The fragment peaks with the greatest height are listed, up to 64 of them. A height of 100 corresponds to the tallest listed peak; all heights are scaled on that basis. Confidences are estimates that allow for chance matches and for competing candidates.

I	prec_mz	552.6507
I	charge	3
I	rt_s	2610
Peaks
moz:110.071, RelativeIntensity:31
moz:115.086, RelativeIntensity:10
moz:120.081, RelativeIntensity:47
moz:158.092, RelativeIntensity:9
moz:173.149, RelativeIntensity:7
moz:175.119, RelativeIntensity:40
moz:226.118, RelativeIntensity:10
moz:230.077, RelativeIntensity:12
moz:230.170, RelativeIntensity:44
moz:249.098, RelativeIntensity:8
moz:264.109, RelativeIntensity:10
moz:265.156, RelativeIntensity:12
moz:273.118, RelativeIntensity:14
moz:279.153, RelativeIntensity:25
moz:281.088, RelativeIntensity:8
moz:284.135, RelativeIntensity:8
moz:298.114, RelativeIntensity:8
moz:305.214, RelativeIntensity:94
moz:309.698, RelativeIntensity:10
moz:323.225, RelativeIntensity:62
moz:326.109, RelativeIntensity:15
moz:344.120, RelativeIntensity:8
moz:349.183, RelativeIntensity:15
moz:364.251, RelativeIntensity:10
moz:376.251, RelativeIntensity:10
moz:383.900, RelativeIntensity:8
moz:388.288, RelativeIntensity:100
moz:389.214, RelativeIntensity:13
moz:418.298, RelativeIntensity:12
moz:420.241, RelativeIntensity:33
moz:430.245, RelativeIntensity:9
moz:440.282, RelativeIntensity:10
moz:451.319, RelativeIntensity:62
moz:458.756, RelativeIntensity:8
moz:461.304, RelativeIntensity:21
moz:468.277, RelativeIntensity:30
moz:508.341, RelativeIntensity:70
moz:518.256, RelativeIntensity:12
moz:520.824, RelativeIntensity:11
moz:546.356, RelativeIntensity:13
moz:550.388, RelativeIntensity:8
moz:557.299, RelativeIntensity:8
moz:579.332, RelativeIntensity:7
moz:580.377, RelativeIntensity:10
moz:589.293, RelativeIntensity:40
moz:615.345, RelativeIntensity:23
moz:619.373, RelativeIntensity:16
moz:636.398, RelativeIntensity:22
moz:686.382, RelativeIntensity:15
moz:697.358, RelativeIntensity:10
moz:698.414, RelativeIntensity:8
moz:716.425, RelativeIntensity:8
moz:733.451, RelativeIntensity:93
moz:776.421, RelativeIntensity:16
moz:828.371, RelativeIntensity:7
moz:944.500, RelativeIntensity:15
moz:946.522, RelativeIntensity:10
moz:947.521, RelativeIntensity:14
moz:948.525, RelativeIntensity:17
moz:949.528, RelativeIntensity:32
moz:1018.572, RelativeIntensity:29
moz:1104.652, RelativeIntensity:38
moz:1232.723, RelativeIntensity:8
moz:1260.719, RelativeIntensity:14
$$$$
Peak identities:
120.081: imm(F)
230.077: int GGD
305.214: intact tag
326.109: b5-H2O
344.120: b5
451.319: y1
508.341: y2
619.373: y3-NH3
636.398: y3
716.425: y4-NH3
733.451: y4
Suggested sequence: GGGGDFK[TMTpro]PQGK[TMTpro] (confident, 99%)
PTMs: a TMTpro tag on K7 and a TMTpro tag on K11
Calculated monoisotopic mass: 1654.9288 Da
Intensity explained: 32%
Bond coverage: 5 of 10
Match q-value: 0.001
Protein match: Nucleolin (Ncl, P09405)
Protein positions: 692-702
Stretches of unproven order: G1-D5, F6-K7

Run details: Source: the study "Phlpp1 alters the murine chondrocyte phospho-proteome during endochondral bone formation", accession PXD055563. The sample originates from Mus musculus. Sample conditions: material: chondrocytes; extract: total protein (unenriched); fraction: 04. The protein sample was treated with trypsin for digestion. Mass spectrometer used: Orbitrap Fusion Lumos.